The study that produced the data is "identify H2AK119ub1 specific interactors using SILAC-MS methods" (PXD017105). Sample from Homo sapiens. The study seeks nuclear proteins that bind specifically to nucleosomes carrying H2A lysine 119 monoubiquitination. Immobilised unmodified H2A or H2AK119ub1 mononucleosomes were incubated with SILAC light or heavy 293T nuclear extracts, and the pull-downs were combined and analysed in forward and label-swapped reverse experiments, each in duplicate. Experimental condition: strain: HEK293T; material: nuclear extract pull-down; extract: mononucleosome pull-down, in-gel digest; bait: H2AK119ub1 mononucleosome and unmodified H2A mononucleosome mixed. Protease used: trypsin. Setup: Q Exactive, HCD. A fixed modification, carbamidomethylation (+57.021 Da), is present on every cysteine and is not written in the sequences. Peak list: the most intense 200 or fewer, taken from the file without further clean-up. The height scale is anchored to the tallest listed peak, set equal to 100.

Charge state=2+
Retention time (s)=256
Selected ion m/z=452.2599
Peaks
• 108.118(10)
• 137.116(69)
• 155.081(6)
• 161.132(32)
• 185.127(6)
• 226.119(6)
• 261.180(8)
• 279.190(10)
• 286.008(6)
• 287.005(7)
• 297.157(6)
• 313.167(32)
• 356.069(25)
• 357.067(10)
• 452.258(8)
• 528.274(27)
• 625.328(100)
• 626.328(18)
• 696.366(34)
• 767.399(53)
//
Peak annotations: {"185.127": "y1", "528.274": "y6", "625.328": "y7", "313.167": "y7(2+)", "696.366": "y8", "767.399": "y9", "279.190": "b3", "261.180": "b3-H2O", "452.258": "parent(2+)", "155.081": "internal PG", "226.119": "internal APG", "297.157": "internal AAPG", "626.328": "y7 13C"}
Proposed sequence: K(+8)AAPGAAGSR(+10) (almost certain)
Calculated mass: 902.5053 Da
Precursor error: -0.0 ppm
Explained intensity: 66%
Bonds covered: 5 of 9
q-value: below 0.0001
From protein: Histone H1.10 (H1-10, Q92522)
Protein positions: 146-155
Taxon: Homo sapiens
Observed mass: 902.505 Da
Order taken from the database: G5-S9